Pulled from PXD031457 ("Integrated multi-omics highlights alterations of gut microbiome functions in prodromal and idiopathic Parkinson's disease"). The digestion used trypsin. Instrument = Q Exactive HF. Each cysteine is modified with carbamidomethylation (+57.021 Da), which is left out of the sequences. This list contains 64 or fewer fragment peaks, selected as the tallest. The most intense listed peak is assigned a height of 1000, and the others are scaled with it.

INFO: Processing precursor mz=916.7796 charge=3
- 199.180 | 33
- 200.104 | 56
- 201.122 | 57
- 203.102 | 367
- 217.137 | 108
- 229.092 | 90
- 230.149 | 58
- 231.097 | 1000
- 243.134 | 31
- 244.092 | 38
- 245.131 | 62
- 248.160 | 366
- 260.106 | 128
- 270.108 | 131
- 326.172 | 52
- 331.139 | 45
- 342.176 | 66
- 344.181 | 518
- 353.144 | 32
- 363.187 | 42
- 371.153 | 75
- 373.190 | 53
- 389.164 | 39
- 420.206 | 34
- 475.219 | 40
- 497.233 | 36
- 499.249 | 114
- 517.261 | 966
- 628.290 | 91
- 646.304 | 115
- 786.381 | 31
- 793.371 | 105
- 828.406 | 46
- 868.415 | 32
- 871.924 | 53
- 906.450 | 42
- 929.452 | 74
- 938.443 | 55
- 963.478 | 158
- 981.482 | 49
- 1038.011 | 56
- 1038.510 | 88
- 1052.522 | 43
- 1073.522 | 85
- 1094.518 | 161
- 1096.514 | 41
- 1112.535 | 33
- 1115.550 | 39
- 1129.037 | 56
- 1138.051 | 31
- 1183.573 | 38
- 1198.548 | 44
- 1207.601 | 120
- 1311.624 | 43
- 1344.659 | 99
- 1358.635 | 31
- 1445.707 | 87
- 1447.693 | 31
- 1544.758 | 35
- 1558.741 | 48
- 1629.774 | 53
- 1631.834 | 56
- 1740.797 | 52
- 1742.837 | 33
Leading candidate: TELMQASLDQSVTHLMGLFEPGDTK - 0.99
PTMs: none
Elemental formula: C118H190N30O41S2
Theoretical neutral mass: 2747.3146 Da
Precursor error: +0.9 ppm
Bond coverage: 17 of 24
Order taken from the database: T1-E2, S7-V12, T24-K25
Annotation: 231.097 (b(2)); 517.261 (y(5)); 344.181 (b(3)); 203.102 (a(2)); 248.160 (y(2)); 1094.518 (y(10)); 963.478 (y(9)); 270.108 (PGD internal); 260.106 (MQ internal); 1207.601 (y(11)); 646.304 (y(6)); 499.249 (y(5)-H2O); 217.137 (LM-CO internal); 793.371 (y(7)); 1344.659 (y(12)); 628.290 (y(6)-H2O); 1038.510 (y(19)(2+) iso1); 1445.707 (y(13)); 1073.522 (y(20)(2+)); 371.153 (PGDT internal); 245.131 (LM internal); 230.149 (y(2)-H2O); 201.122 (SL internal); 200.104 (QA internal); 1038.011 (y(19)(2+)); 1129.037 (y(21)-NH3(2+)); 373.190 (LMQ internal); 871.924 (y(16)-NH3(2+)); 326.172 (b(3)-H2O); 363.187 (y(3)); 906.450 (y(8)); 475.219 (b(4)); 244.092 (DQ internal); 420.206 (y(4)); 1742.837 (y(16)-NH3); 243.134 (EL internal)